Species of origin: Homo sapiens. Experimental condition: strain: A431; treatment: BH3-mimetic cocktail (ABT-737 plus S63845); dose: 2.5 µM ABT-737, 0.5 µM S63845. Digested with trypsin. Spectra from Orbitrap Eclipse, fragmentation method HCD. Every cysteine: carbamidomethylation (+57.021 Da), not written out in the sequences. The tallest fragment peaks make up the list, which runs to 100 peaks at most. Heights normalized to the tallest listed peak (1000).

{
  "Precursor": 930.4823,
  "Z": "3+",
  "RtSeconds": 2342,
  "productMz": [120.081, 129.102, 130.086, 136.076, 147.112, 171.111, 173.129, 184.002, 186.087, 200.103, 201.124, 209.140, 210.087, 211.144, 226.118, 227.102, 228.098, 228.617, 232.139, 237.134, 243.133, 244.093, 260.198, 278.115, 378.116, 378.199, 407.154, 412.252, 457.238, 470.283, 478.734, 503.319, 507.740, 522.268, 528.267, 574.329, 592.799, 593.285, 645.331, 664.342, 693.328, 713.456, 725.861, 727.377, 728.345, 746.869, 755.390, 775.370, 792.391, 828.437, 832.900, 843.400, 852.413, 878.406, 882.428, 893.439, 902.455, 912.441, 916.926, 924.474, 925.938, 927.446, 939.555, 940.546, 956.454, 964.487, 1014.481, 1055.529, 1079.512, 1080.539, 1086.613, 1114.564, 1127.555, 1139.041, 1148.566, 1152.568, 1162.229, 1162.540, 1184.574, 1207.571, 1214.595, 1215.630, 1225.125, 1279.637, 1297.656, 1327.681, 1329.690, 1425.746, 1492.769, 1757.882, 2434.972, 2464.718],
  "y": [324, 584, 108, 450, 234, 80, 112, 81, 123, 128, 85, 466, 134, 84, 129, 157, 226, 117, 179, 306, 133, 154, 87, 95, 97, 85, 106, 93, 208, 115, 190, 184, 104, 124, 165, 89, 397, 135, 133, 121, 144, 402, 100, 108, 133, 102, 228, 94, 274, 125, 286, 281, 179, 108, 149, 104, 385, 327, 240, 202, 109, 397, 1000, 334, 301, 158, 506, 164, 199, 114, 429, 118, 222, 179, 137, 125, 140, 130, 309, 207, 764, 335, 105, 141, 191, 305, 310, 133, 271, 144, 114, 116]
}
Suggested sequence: no reliable match
Neutral mass: 2788.425 Da